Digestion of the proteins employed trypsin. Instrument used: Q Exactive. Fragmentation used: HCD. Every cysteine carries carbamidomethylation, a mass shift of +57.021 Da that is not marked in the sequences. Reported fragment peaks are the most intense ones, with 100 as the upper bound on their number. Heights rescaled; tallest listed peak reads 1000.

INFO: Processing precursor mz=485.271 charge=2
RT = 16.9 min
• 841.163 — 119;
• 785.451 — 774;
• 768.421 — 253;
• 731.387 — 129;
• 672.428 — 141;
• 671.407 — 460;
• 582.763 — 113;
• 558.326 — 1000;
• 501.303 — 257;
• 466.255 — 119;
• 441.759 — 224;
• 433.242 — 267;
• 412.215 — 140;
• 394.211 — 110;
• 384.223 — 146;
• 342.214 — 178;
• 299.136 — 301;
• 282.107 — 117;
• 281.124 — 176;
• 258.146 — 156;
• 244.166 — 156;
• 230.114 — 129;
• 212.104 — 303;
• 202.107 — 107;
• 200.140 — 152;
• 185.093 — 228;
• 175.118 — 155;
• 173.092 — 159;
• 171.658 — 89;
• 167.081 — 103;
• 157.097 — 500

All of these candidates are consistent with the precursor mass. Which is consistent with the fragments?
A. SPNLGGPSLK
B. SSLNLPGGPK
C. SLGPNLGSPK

Option A, SPNLGGPSLK. Ion types: b and y; matched: 8 for A, 2 for B and 4 for C.

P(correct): 0.99
Ion assignments:
558.326 → y_6
785.451 → y_8
157.097 → a_2
671.407 → y_7
212.104 → int PN
299.136 → b_3
433.242 → y_9-17^2
501.303 → y_5
768.421 → y_8-17
185.093 → b_2
441.759 → y_9^2
281.124 → b_3-18
384.223 → y_8-18^2
412.215 → b_4
282.107 → b_3-17
394.211 → b_4-18
167.081 → b_2-18